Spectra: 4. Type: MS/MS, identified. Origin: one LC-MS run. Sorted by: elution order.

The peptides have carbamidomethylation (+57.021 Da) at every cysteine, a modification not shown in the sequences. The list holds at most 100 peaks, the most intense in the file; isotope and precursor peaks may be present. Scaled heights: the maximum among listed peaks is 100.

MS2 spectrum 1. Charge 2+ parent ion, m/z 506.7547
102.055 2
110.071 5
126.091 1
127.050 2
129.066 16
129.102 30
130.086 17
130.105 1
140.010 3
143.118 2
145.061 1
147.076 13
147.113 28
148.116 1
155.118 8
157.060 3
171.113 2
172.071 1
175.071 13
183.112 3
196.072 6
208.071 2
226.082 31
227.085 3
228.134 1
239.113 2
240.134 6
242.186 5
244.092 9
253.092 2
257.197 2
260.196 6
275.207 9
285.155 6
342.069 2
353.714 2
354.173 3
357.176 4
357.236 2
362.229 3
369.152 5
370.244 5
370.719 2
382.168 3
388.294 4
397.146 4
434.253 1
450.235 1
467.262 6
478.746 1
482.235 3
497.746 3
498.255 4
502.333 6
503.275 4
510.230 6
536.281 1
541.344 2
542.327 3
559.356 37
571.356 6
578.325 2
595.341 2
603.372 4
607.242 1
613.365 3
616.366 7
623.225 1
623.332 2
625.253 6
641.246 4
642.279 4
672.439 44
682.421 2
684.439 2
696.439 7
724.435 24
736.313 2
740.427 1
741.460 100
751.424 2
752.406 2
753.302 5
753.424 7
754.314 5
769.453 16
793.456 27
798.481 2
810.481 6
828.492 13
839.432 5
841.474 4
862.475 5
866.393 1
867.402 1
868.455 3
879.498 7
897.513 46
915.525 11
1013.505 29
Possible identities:
- GSDHLDQLK (highly likely, 90%)
Mods: none; Calculated monoisotopic mass: 1011.4985 Da; Precursor error: -3.6 ppm; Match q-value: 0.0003; Neutral mass: 1011.495 Da
Annotated peaks: Imm-H = 110.071, b2-H2O+ = 127.050, y1-H2O+ = 129.102, y1-NH3+ = 130.086, y1-H2O+ 13C = 130.105, b2+ = 145.061, y1+ = 147.113, y1+ 13C = 148.116, y2-H2O+ = 242.186, y2+ = 260.196, a4+ = 369.152, y3-H2O+ = 370.244, b4+ = 397.146, a5+ = 482.235, precursor-H2O++ = 497.746, y4+ = 503.275, b5+ = 510.230, b6-H2O+ = 607.242, y5+ = 616.366, b6+ = 625.253, y6+ = 753.424, b8+ = 866.393, b8+ 13C = 867.402, y7+ = 868.455

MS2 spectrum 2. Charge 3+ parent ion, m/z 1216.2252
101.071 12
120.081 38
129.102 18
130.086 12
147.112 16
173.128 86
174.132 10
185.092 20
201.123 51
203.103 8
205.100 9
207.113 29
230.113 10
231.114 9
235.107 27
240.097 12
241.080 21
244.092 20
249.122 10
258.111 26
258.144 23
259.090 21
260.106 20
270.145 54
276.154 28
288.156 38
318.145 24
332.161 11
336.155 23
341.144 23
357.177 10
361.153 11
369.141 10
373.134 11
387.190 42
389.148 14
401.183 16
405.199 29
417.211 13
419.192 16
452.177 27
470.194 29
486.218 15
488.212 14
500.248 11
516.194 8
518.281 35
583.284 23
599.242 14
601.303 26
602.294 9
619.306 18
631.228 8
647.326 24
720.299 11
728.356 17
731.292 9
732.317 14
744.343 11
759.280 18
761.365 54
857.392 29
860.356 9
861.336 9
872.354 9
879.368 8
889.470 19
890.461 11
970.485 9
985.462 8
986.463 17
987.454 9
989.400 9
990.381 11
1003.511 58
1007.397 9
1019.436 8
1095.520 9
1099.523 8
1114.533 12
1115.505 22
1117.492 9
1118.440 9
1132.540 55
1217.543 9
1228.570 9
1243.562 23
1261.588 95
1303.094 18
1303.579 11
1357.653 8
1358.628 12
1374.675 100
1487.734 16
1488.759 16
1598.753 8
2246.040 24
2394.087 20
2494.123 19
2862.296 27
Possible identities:
- SLSFTTMQEQTFGGEEEEQIIEENKNEIEEK (almost certain, 99%)
Mods: none; Calculated monoisotopic mass: 3645.6516 Da; Precursor error: +0.6 ppm; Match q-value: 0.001; Neutral mass: 3645.654 Da
Annotated peaks: Imm-Q = 101.071, Imm-F = 120.081, y1-H2O+ = 129.102, y1-NH3+ = 130.086, y1+ = 147.112, a2+ = 173.128, a2+ 13C = 174.132, b2+ = 201.123, y3++ = 203.103, SF-CO internal = 207.113, QT internal = 230.113, FT-H2O internal = 231.114, SF internal = 235.107, EE-H2O internal = 241.080, EN internal = 244.092, FT internal = 249.122, y2-H2O+ = 258.144, EE internal = 259.090, MQ internal = 260.106, b3-H2O+ = 270.145, y2+ = 276.154, b3+ = 288.156, SFT-H2O internal = 318.145, SFT internal = 336.155, NEI internal = 357.177, TMQ internal = 361.153, EEN internal = 373.134, y3-H2O+ = 387.190, MQE internal = 389.148, y3+ = 405.199, b4-H2O+ = 417.211, IEEN internal = 486.218, EEEQ internal = 516.194, y4+ = 518.281, b6-H2O+ = 619.306, y5+ = 647.326, y6-NH3+ = 744.343, y6+ = 761.365, y7+ = 889.470, y8-NH3+ = 986.463, y8+ = 1003.511, y9-H2O+ = 1114.533, y9-NH3+ = 1115.505, y9+ = 1132.540, y10-H2O+ = 1243.562, y10+ = 1261.588, y22-NH3++ = 1303.094, y11-NH3+ = 1357.653, y11+ = 1374.675, y12+ = 1487.734, y19+ = 2246.040, y21+ = 2494.123, y24-NH3+ = 2862.296

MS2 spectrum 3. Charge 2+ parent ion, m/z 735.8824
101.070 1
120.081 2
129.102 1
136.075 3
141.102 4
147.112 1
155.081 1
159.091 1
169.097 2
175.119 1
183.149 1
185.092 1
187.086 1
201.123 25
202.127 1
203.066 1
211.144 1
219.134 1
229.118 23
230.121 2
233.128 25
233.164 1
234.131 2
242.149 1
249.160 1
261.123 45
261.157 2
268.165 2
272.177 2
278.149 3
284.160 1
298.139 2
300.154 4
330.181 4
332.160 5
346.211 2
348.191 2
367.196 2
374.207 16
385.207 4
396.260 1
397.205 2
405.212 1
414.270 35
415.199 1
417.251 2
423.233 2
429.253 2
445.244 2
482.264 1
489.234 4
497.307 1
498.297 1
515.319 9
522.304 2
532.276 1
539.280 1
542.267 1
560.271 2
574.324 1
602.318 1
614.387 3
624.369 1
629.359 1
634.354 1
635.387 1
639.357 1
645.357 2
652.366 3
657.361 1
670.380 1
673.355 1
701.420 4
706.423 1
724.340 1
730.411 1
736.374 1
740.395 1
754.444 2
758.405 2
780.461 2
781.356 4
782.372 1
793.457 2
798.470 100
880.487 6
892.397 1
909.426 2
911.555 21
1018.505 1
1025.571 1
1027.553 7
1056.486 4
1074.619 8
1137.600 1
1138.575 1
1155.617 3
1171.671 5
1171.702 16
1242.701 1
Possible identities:
- DSIQFSSALVFTR (highly likely, 90%)
Mods: none; Calculated monoisotopic mass: 1469.7514 Da; Precursor error: -0.8 ppm; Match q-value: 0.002; Neutral mass: 1469.750 Da
Annotated peaks: Imm-Q = 101.070, Imm-F = 120.081, y1+ = 175.119, b2+ = 203.066, b3-H2O+ = 298.139, y3+ = 423.233, y4+ = 522.304, y5+ = 635.387, y6+ = 706.423, y7+ = 793.457, y8+ = 880.487, y9+ = 1027.553, y10-H2O+ = 1137.600, y10-NH3+ = 1138.575, y10+ = 1155.617

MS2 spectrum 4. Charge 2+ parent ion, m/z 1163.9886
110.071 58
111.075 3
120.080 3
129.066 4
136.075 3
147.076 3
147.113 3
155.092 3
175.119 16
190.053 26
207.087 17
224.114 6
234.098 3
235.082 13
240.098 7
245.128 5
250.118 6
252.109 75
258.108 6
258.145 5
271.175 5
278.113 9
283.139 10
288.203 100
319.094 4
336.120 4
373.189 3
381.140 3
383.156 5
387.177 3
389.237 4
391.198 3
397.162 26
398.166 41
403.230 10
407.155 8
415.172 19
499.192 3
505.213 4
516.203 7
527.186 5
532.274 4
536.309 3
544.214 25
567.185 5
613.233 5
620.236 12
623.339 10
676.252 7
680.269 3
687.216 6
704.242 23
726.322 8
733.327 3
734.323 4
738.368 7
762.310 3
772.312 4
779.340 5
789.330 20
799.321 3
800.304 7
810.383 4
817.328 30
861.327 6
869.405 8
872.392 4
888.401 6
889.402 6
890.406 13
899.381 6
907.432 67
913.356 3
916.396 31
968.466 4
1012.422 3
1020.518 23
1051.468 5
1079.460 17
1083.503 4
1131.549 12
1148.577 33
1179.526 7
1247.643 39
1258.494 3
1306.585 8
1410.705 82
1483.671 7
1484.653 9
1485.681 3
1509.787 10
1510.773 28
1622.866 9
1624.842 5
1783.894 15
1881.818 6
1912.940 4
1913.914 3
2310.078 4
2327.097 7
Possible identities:
- [+42.0106]-M[+15.9949]EQPGQDPTSDDVMDSFLEK (highly likely, 90%)
Mods: acetylation on the N-terminus and oxidation on M1; Calculated monoisotopic mass: 2325.9617 Da; Precursor error: +0.4 ppm; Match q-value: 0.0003; Neutral mass: 2325.963 Da
Annotated peaks: Imm-F = 120.080, y1+ = 147.113, b1+ = 190.053, y2-H2O+ = 258.145, b2+ = 319.094, b3-CH4SO+ = 383.156, y3+ = 389.237, b4-NH3+ = 527.186, y4+ = 536.309, b4+ = 544.214, y5+ = 623.339, y13-H2O++ = 733.327, y6+ = 738.368, y7+ = 869.405, y8+ = 968.466, y9+ = 1083.503, y13+ = 1483.671

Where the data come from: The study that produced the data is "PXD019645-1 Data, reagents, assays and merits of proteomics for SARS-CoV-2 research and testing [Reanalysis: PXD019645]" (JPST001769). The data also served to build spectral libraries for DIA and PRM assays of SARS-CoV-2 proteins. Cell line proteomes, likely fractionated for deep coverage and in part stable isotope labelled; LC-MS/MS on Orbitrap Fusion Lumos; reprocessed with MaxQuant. The sample was digested using trypsin. MS used: Orbitrap Fusion Lumos.